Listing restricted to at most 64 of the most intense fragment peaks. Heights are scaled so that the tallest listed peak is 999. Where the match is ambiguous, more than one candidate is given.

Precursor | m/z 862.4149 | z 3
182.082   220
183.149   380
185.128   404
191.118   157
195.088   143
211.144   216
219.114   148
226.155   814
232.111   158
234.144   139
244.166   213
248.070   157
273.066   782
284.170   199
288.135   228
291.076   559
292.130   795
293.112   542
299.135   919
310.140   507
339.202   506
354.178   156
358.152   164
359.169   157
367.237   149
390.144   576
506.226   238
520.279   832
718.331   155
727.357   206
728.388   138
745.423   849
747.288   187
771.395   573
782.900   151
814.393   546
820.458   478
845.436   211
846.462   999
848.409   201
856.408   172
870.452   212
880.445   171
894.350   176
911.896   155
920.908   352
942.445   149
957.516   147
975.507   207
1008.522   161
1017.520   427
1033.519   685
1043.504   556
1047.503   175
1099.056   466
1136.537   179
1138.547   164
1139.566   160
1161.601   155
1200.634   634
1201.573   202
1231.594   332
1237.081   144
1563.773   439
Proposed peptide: [+43.0058]-SC[+57.0215]VYGHFKPGFTWETPKPLQY
Certainty: 90%
PTMs: carbamylation on the N-terminus and carbamidomethylation on C2
Calculated mass: 2584.2209 Da
Precursor mass error: +0.8 ppm
Intensity explained: 46%
Backbone bonds with an ion: 12 of 20
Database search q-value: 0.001
From protein: S-adenosylmethionine synthase (NEMVEDRAFT_v1g237177, A7SEP5)
Taxon: Nematostella vectensis
Stretches of unproven order: S1-C2, Y4-H6, P9-T12, P16-K17, P18-L19
Explained peaks: y1 = 182.08; b2-H2O = 273.07; b2 = 291.08; y2-H2O = 292.13; y2-NH3 = 293.11; y2 = 310.14; int PLQ = 339.20; int YGH = 358.15; b3 = 390.14; y4 = 520.28; y6-NH3 = 728.39; y6 = 745.42; b6 = 747.29; y7 = 846.46; precursor-H2O³⁺ = 856.41; b7 = 894.35; b15-H2O²⁺ = 911.90; b15²⁺ = 920.91; y8-H2O = 957.52; y8 = 975.51; y17-NH3²⁺ = 1008.52; b19²⁺ = 1138.55; y19-NH3²⁺ = 1139.57; y9 = 1161.60; y13 = 1563.77

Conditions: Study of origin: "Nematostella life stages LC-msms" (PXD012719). The sample originates from Nematostella vectensis. For digestion, trypsin was used. MS/MS acquired on Q Exactive. Fragments with a clear isotope pattern were recalculated as singly charged ions.